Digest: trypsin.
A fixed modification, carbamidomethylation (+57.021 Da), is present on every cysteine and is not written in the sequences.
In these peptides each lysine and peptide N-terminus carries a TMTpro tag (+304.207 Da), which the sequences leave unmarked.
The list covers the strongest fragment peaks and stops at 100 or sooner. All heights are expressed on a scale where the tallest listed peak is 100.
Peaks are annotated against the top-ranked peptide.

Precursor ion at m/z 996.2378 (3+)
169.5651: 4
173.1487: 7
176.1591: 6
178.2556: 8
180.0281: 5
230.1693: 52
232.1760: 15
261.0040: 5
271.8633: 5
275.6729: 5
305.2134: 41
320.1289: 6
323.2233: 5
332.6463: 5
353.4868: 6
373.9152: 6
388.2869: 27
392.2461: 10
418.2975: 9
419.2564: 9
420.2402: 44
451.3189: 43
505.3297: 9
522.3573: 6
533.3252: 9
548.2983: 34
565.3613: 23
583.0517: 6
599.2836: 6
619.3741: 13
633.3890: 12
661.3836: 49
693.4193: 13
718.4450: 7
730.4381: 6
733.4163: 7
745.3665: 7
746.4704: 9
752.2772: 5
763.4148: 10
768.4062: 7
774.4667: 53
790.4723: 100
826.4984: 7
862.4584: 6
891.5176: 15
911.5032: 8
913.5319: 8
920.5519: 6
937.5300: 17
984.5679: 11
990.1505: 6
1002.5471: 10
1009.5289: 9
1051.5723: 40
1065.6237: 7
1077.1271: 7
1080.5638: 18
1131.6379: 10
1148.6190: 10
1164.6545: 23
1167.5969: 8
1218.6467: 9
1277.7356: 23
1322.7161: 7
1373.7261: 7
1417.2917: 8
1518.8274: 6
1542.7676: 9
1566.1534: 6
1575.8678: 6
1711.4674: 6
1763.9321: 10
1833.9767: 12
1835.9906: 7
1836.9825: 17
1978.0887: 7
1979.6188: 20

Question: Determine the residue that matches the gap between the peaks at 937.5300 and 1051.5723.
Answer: The gap equals 114.0423 and corresponds to asparagine (N), which has a residue mass of 114.0429.

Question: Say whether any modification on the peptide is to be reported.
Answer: The answer is no.

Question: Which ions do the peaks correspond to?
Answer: 451.3189 is y1 +K | 565.3613 is y2 +N | 693.4193 is y3 +Q | 790.4723 is y4 +P | 891.5176 is y5 +T | 1148.6190 is y7 +EQ | 420.2402 is b1 +D | 548.2983 is b2 +Q | 661.3836 is b3 +L | 774.4667 is b4 +I | 937.5300 is b5 +Y | 1051.5723 is b6 +N | 1164.6545 is b7 +L | 1277.7356 is b8 +L | 984.5679 is b11 2+ +KEE | 1002.5471 is y6-NH3 | 392.2461 is a1 | 633.3890 is a3 | 746.4704 is a4 | 305.2134 is cleaved tag

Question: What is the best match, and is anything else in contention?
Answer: DQLIYNLLKEEQTPQNK - 99%

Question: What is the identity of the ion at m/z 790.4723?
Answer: Identity of m/z 790.4723: y4 - the last 4 residues (PQNK), charge 1+.

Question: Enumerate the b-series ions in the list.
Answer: b1, b2, b3, b4, b5, b6, b7, b8 and b11.